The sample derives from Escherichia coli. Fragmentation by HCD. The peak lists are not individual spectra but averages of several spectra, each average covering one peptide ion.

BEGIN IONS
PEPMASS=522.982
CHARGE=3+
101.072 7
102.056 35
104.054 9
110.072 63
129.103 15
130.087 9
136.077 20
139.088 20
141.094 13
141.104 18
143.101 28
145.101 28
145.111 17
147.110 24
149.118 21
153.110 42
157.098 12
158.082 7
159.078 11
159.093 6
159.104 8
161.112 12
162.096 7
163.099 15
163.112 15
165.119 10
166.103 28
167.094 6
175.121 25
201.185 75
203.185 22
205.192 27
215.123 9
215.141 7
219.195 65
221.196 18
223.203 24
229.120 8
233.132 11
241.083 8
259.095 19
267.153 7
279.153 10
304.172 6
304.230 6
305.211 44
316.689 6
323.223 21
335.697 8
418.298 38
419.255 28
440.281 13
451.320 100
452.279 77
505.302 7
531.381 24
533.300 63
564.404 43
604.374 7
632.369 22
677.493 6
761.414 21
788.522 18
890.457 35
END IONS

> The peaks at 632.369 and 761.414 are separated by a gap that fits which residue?
Gap: 129.045 | Match: glutamate (E) | Residue mass: 129.043

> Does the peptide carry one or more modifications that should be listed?
Yes, as follows: an iTRAQ 8-plex tag on the N-terminus and an iTRAQ 8-plex tag on K8.

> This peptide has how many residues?
A total of 8 residues.

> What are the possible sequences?
[iTRAQ8plex]-NNVEELLK[iTRAQ8plex] (prob. 99%)

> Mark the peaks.
102.056 immonium E, 305.211 tag ion, 419.255 b1, 451.320 y1, 505.302 a2, 533.300 b2, 564.404 y2, 604.374 a3, 632.369 b3, 677.493 y3, 761.414 b4, 788.522 y4-H2O, 890.457 b5